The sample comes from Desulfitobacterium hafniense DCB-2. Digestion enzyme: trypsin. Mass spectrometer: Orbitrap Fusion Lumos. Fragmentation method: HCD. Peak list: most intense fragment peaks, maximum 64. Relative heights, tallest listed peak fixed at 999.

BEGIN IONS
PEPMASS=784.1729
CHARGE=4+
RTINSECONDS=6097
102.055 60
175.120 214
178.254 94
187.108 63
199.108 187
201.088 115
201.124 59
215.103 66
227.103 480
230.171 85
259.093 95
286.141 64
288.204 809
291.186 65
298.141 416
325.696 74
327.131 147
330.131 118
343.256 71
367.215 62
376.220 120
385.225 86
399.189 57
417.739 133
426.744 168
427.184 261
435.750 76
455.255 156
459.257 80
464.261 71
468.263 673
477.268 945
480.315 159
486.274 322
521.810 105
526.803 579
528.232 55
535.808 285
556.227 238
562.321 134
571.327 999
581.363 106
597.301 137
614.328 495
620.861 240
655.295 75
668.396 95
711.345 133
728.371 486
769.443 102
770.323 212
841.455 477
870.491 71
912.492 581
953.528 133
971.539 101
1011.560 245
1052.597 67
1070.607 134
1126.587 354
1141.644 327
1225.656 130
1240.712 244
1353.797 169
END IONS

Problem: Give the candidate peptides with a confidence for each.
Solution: (+229.16)-IHTSTTTVAVLPEAEEVDVAINPNDLR 99%

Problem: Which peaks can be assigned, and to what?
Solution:
- Imm-E, 102.055
- y1, 175.120
- VD-CO internal, 187.108
- PE-CO internal, 199.108
- EA internal, 201.088
- TV internal, 201.124
- VD internal, 215.103
- PE internal, 227.103
- whole tag, 230.171
- EE internal, 259.093
- DVA internal, 286.141
- y2, 288.204
- b3(2+), 291.186
- PEA internal, 298.141
- b4-H2O(2+), 325.696
- PND internal, 327.131
- EAE internal, 330.131
- b1, 343.256
- b5-H2O(2+), 376.220
- b5(2+), 385.225
- b6-H2O(2+), 426.744
- PEAE internal, 427.184
- b6(2+), 435.750
- b7-H2O(2+), 477.268
- b2, 480.315
- b7(2+), 486.274
- b8-H2O(2+), 526.803
- b8(2+), 535.808
- PEAEE internal, 556.227
- b9-H2O(2+), 562.321
- b9(2+), 571.327
- b3, 581.363
- y5-NH3, 597.301
- y5, 614.328
- b10(2+), 620.861
- PEAEEV internal, 655.295
- b4, 668.396
- y6-NH3, 711.345
- y6, 728.371
- b5, 769.443
- y7, 841.455
- b6, 870.491
- y8, 912.492
- b7-H2O, 953.528
- b7, 971.539
- y9, 1011.560
- b8-H2O, 1052.597
- b8, 1070.607
- y10, 1126.587
- b9, 1141.644
- y11, 1225.656
- b10, 1240.712
- b11, 1353.797